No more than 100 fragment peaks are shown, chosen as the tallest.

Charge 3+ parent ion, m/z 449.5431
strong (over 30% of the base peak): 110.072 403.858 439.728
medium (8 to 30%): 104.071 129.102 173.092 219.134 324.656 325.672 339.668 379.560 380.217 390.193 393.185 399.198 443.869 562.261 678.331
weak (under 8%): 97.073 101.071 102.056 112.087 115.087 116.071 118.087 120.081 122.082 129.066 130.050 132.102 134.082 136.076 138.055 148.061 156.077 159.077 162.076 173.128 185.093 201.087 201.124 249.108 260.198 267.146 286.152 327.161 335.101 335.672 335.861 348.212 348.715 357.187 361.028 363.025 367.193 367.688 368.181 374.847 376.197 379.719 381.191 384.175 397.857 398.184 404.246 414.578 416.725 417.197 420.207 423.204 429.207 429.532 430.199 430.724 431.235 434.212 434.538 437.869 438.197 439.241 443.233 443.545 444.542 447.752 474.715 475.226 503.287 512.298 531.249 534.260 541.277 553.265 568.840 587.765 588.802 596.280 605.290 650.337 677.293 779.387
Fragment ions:
  156.077 y(1)
  335.672 y(5)^2+
  393.185 y(6)^2+
  531.249 y(8)^2+
  286.152 b(2)
  562.261 b(4)
  677.293 b(5)
  417.197 b(6)^2+
  474.715 b(7)^2+
  596.280 b(9)^2+
  249.108 y(4)-17^2+
  327.161 y(5)-17^2+
  384.175 y(6)-18^2+
  587.765 b(9)-17^2+
  443.545 parent-18^3+
  443.869 parent-17^3+
  102.056 E immonium
  110.072 H immonium
  112.087 R-17 immonium
  120.081 F immonium
Candidate peptides:
1) REFEDRDRSH: 0.95
Modified residues: none | Elemental formula: C54H83N21O20 | Calculated mass: 1345.6123 Da | Share of listed intensity explained: 23% | Backbone bonds with an ion: 6 of 9 | Species: Homo sapiens | Precursor neutral mass: 1345.607 Da | Stretches of unproven order: R1-E2, F3-E4, R8-S9

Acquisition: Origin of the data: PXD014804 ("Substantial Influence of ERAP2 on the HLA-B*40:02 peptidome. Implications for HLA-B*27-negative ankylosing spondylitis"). Organism: Homo sapiens. Experimental condition: strain: HMy2.C1R transfected with HLA-B*40:02; material: B lymphoblastoid cells; extract: HLA class I-bound peptides (W6/32 immunoaffinity, acid elution). Protease: none. Mass spectrometer Q Exactive, fragmentation HCD.